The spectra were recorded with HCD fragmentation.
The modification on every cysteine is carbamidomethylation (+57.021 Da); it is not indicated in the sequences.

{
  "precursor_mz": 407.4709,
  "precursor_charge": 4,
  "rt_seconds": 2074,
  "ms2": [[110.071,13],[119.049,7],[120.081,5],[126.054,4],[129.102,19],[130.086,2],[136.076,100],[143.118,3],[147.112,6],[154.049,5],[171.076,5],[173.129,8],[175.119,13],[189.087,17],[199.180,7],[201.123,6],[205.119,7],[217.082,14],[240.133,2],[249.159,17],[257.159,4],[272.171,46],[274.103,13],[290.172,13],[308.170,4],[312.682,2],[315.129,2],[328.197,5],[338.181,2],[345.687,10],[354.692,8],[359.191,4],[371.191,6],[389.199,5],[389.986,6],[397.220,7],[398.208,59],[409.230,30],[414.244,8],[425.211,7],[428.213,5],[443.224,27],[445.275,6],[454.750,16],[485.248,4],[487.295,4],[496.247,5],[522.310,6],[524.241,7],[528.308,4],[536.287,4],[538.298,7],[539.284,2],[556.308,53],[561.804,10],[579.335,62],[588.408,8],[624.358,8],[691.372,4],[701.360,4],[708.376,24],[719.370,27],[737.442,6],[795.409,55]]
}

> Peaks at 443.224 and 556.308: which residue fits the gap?
With a residue mass of 113.084, leucine or isoleucine (L/I) matches the gap of 113.084.

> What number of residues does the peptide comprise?
Its length is 14 residues.

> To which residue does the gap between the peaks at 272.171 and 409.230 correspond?
That is a gap of 137.059, so it matches histidine (H) (residue mass 137.059).

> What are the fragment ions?
imm. H (110.071), b2-H2O++ (120.081), imm. Y (136.076), internal IS-CO (173.129), y1 (175.119), internal SE-CO (189.087), internal IS (201.123), y3++ (205.119), internal SE (217.082), b2-NH3 (240.133), b2 (257.159), y2 (272.171), internal SEG (274.103), y5++ (290.172), internal GLH (308.170), internal QAD (315.129), b3 (328.197), y6-H2O++ (345.687), y6++ (354.692), y7-H2O++ (389.199), y7++ (398.208), y3 (409.230), b4-H2O (425.211), internal QADL (428.213), b4 (443.224), y8++ (454.750), y4 (522.310), y9++ (536.287), b5-H2O (538.298), b5-NH3 (539.284), b5 (556.308), y5 (579.335), a6 (691.372), b6-H2O (701.360), y6 (708.376), b6 (719.370), y7 (795.409)

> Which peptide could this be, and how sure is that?
KQADLYISEGLHPR (prob. 99%)